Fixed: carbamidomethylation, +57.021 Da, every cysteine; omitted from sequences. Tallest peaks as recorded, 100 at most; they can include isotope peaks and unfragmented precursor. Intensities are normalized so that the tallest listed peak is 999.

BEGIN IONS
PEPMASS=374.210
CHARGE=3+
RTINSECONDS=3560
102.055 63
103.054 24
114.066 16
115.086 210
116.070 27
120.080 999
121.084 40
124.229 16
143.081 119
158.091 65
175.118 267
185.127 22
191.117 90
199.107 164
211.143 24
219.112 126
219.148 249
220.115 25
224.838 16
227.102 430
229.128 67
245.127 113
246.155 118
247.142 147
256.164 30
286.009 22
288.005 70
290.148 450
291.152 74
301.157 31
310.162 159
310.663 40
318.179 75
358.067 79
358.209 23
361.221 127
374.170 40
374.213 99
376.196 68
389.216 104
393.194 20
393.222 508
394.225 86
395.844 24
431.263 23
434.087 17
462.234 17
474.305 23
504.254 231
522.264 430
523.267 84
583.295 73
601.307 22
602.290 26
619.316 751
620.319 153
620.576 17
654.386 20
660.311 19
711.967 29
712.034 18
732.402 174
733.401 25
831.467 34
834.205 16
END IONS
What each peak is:
* 102.055 = immonium E
* 115.086 = a_2
* 120.080 = immonium F
* 121.084 = immonium F M+1
* 143.081 = b_2
* 158.091 = y_1-NH3
* 175.118 = y_1
* 191.117 = AF-CO internal
* 199.107 = PE-CO internal
* 211.143 = LP internal
* 219.112 = AF internal
* 219.148 = FV-CO internal
* 220.115 = AF internal M+1
* 227.102 = PE internal
* 229.128 = y_2-NH3
* 246.155 = y_2
* 247.142 = FV internal
* 290.148 = b_3
* 291.152 = b_3 M+1
* 301.157 = y_5-H2O++
* 310.162 = y_5++
* 310.663 = y_5++ M+1
* 318.179 = AFV internal
* 361.221 = a_4
* 374.170 = PEF internal
* 376.196 = y_3-NH3
* 389.216 = b_4
* 393.222 = y_3
* 394.225 = y_3 M+1
* 431.263 = AFVL internal
* 504.254 = y_4-H2O
* 522.264 = y_4
* 523.267 = y_4 M+1
* 601.307 = y_5-H2O
* 602.290 = y_5-NH3
* 619.316 = y_5
* 620.319 = y_5 M+1
* 732.402 = y_6
* 733.401 = y_6 M+1
* 831.467 = y_7
Putative IDs:
#1 AAFVLPEFAR (prob. 99%)
Molecular formula: C54H81N13O13; Monoisotopic mass: 1119.6077 Da; Taxon: Homo sapiens

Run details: Species sampled: Homo sapiens. Recorded for this sample: strain: HEK293; material: cells; extract: total proteome; method: SILAC labelling; fraction: 10. The enzyme used for digestion was trypsin. The peptide ions were fragmented by HCD.